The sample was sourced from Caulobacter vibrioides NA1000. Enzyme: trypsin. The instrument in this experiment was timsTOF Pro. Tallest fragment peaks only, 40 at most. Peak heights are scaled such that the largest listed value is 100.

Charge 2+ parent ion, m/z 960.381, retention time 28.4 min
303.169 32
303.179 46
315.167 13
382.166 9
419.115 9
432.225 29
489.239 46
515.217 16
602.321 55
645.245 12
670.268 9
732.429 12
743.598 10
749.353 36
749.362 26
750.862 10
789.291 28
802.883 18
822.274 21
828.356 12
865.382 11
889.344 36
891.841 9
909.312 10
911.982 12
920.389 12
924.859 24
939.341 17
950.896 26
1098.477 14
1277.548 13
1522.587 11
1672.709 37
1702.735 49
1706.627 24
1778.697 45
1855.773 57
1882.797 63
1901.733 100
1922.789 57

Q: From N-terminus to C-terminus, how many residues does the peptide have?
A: Peptide length = 18 residues.

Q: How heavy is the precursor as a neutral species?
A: 1918.747 Da = 2 × (m/z − 1.00728).

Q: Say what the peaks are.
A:
- y3, 303.179
- y4, 432.225
- y5, 489.239
- y6, 602.321
- y7, 749.362
- y10, 1098.477
- y14^2, 789.291
- y15, 1706.627
- y16^2, 889.344
- y17^2, 924.859
- b6, 515.217
- b8, 822.274
- b9, 909.312
- b5-H2O, 382.166

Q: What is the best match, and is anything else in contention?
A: AAAEGDM[+15.9949]C[+57.0215]SFDM[+15.9949]LGEGAR
Match probability: 99%

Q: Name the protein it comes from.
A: Bifunctional protein PutA (putA, A0A0H3C5Q1), residues 183 to 200.

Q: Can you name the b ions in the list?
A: b6, b8 and b9.

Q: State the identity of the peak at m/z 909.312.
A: Ion: b9. m/z: 909.312. Corresponds to the first 9 residues (AAAEGDMCS), charge 1+.